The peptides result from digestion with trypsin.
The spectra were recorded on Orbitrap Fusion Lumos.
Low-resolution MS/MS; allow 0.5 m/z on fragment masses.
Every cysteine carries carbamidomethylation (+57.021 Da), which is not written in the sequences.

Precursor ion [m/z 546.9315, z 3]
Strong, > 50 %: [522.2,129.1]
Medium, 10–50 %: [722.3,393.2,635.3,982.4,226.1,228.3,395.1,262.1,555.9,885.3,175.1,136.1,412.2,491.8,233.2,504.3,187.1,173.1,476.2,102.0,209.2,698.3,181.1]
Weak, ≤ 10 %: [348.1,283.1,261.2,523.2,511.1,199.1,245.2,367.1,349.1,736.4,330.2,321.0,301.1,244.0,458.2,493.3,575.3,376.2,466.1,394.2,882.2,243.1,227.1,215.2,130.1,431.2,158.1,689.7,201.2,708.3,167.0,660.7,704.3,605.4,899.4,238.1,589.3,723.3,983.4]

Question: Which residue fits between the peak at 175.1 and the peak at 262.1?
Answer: The difference is 87.0, which corresponds to serine (S), residue mass 87.0.

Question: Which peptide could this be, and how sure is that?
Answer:
* ENGEVKPYSIEMSR, 99%

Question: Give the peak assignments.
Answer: 175.1 = y(1) +R | 262.1 = y(2) +S | 393.2 = y(3) +M | 522.2 = y(4) +E | 635.3 = y(5) +I | 722.3 = y(6) +S | 885.3 = y(7) +Y | 982.4 = y(8) +P | 491.8 = y(8)++ | 555.9 = y(9)++ +K | 605.4 = y(10)++ +V | 698.3 = y(12)++ +GE | 244.0 = b(2) +EN | 301.1 = b(3) +G | 158.1 = y(1)-NH3 | 245.2 = y(2)-NH3 | 376.2 = y(3)-NH3 | 704.3 = y(6)-H2O | 226.1 = b(2)-H2O | 283.1 = b(3)-H2O | 511.1 = b(5)-H2O | 736.4 = b(7)-H2O | 899.4 = b(8)-H2O | 102.0 = a(1) | 504.3 = y(4)-H2O or y(13)+++ | 136.1 = Y immonium | 394.2 = y(3) M+1 | 523.2 = y(4) M+1 | 723.3 = y(6) M+1 | 983.4 = y(8) M+1

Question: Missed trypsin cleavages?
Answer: The peptide contains none.

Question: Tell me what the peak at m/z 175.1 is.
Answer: m/z 175.1 is due to y(1), that is, the last residue (R), charge 1+.

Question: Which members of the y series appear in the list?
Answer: y1, y2, y3, y4, y5, y6, y7, y8, y9, y10 and y12.